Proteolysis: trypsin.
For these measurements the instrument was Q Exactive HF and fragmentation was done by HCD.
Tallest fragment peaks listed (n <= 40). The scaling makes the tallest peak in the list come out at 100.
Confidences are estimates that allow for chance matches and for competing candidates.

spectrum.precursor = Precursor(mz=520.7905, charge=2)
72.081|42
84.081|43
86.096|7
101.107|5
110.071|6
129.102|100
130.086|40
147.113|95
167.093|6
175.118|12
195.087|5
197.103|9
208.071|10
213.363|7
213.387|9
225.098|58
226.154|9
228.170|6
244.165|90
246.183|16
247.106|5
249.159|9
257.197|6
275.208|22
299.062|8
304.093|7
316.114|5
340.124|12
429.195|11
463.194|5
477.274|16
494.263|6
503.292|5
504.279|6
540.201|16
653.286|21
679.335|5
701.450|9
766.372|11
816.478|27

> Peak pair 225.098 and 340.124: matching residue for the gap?
gap=115.026; residue=aspartate (D); residue mass=115.027

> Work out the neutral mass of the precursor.
Result 1039.566 Da; calc: (m/z − 1.00728) × 2.

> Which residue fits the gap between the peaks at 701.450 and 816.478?
Subtraction gives 115.028, which matches the residue mass of aspartate (D) (115.027).

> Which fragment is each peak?
y1 147.113 | y2 275.208 | y6 701.450 | y7 816.478 | y8(2+) 477.274 | b2 225.098 | b3 340.124 | b5 540.201 | b6 653.286 | b7 766.372 | y1-H2O 129.102 | y1-NH3 130.086 | y2-H2O 257.197 | a2 197.103 | internal DAE 316.114 | internal DAEL 429.195 | immonium K-NH3 84.081 | immonium L/I 86.096 | immonium K 101.107 | immonium H 110.071

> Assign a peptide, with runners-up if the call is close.
SHDAELIKK [99%]

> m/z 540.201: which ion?
m/z 540.201 is due to b5, that is, the first 5 residues (SHDAE), charge 1+.

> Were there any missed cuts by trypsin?
Missed sites: 1, after K8.

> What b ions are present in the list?
b2, b3, b5, b6 and b7.

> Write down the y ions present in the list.
y1, y2, y6, y7 and y8.